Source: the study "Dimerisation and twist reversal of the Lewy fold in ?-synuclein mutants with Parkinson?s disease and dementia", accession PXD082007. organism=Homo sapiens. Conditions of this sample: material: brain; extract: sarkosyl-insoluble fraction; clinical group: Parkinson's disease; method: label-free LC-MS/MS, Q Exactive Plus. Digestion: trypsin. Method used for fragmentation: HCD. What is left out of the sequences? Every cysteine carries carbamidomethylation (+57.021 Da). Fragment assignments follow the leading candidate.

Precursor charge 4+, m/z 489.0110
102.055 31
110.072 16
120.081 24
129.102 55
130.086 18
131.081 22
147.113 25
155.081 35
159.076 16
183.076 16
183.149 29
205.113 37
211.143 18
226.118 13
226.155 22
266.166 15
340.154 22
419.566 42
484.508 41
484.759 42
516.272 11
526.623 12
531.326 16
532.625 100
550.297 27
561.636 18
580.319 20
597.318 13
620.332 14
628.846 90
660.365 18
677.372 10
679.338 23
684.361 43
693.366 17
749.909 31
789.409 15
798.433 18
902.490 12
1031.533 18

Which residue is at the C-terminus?
K, lysine.

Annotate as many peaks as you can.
{"y13+++": 532.625, "y10++": 628.846, "y1-H2O": 129.102, "y11-H2O++": 684.361, "precursor-NH3++++": 484.759, "y10+++": 419.566, "precursor-H2O++++": 484.508, "Imm-E": 102.055, "y12++": 749.909, "internal PL-CO": 183.149, "b6-H2O": 550.297, "y1": 147.113, "b7-H2O": 679.338, "internal PK": 226.155, "internal AS-CO": 131.081, "y9++": 580.319, "y5": 660.365, "y14+++": 561.636, "y13++": 798.433, "internal PL": 211.143, "y8": 1031.533, "y1-NH3": 130.086, "y11++": 693.366, "internal AS": 159.076, "y4": 531.326, "b2-NH3": 183.076, "y6": 789.409, "y4++": 266.166, "y10-NH3++": 620.332, "y7": 902.490, "y8++": 516.272}

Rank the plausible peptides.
{"QAASPLEPKELEELRDK": 0.99}

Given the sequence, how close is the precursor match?
-3.4 ppm, based on a calculated m/z of 489.0126.

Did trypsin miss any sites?
The count is 2, after K9 and R15.